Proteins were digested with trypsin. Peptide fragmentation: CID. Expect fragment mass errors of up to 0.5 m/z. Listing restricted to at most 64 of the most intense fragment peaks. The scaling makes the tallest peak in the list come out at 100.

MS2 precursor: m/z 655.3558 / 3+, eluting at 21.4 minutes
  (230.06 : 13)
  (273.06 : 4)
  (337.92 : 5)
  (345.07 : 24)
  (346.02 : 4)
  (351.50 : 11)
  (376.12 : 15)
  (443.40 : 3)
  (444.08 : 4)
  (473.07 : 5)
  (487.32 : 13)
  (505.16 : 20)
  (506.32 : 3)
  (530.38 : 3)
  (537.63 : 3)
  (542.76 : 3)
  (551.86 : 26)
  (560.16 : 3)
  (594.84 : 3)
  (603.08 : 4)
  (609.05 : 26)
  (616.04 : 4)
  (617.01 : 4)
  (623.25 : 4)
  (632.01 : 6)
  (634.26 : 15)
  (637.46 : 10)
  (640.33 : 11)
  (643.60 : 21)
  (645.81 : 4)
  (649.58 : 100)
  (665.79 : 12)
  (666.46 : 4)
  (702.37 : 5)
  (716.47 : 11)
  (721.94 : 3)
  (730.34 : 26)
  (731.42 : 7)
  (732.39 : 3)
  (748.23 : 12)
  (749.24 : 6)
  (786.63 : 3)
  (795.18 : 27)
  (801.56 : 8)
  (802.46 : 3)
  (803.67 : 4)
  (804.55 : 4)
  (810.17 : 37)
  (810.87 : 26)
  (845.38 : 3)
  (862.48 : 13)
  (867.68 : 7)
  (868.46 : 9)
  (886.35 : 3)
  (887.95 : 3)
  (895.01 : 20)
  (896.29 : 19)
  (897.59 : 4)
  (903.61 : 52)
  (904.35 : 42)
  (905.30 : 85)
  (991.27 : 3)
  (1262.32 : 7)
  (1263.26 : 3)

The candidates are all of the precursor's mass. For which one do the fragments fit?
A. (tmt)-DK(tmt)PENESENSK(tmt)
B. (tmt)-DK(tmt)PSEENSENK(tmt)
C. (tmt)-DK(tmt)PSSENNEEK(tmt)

C, i.e. (tmt)-DK(tmt)PSSENNEEK(tmt).

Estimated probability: 0.99
Matched peaks: 376.12 = y1, 505.16 = y2, 634.26 = y3, 748.23 = y4, 991.27 = y6, 810.17 = y10++, 345.07 = b1, 702.37 = b2, 351.50 = b2++, 886.35 = b4, 551.86 = b6++, 609.05 = b7++, 665.79 = b8++, 795.18 = b10++, 868.46 = b4-H2O, 542.76 = b6-H2O++, 487.32 = b5++ or y6-H2O++, 730.34 = b9++ or y4-H2O, 649.58 = p-H2O+++, 506.32 = y2 M+1, 749.24 = y4 M+1